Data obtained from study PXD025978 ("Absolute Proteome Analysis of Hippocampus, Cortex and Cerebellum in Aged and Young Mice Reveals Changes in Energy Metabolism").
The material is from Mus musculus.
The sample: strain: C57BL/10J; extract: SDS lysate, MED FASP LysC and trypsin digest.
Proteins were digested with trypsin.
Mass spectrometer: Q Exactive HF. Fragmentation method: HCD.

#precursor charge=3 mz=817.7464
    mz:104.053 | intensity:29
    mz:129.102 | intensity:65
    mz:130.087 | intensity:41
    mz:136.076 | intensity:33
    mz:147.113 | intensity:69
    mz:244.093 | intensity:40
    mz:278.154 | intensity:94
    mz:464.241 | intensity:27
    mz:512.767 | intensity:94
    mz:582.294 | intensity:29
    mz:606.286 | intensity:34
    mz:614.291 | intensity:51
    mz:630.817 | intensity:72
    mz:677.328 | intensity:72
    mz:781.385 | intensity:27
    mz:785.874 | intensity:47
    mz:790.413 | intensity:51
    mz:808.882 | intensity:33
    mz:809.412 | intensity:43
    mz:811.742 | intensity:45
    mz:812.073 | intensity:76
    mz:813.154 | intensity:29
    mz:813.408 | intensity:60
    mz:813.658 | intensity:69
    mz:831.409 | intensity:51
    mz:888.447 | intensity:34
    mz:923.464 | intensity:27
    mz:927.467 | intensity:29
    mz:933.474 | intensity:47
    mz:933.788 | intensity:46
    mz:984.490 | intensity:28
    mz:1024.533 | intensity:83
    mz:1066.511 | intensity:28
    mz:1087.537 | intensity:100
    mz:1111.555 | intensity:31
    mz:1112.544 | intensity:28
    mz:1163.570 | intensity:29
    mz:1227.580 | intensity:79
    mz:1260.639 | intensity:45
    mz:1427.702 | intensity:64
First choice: RPPMLTSSNQDLSPHIAGVGDMK [99%]
Formula: C103H171N31O34S2 | Mass error: +5.2 ppm | Intensity explained: 66% | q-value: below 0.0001 | Source protein: Mitochondrial nicotinamide adenine dinucleotide transporter SLC25A51 (Slc25a51, Q5HZI9) | Precursor neutral mass: 2450.217 Da
Identified fragments: y1 at 147.11 | y2 at 278.15 | y6 at 606.29 | y7 at 677.33 | y8 at 790.41 | y9 at 927.47 | y9^2 at 464.24 | y10 at 1024.53 | y10^2 at 512.77 | y11 at 1111.56 | b9 at 984.49 | b10 at 1112.54 | b11 at 1227.58 | b11^2 at 614.29 | b13 at 1427.70 | b15^2 at 831.41 | b17^2 at 923.46 | b21^2 at 1087.54 | y1-H2O at 129.10 | y1-NH3 at 130.09 | precursor-H2O^3 at 811.74 | precursor-NH3^3 at 812.07 | internal QD at 244.09 | M immonium at 104.05